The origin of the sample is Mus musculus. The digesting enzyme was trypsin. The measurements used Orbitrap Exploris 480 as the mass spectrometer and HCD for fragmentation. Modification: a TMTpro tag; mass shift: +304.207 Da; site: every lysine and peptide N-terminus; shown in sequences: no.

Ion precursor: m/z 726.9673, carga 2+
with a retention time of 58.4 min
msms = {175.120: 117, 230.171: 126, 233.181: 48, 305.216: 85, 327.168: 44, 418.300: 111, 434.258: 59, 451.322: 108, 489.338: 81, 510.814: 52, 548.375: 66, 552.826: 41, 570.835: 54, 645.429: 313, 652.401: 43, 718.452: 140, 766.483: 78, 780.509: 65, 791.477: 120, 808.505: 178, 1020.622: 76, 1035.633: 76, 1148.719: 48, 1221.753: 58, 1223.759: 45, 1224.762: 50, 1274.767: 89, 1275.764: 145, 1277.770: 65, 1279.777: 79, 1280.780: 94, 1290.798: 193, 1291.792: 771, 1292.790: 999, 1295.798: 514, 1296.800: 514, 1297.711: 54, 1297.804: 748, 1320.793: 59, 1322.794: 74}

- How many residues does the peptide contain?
  7 residues long.

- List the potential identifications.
  LAYRPPK (0.99)

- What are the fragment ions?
  451.32 y1 +K
548.38 y2 +P
645.43 y3 +P
1035.63 y6 +AYR
418.30 b1 +L
489.34 b2 +A
652.40 b3 +Y
808.51 b4 +R
791.48 b4-NH3
780.51 a4
718.45 prec-NH3++
305.22 intact tag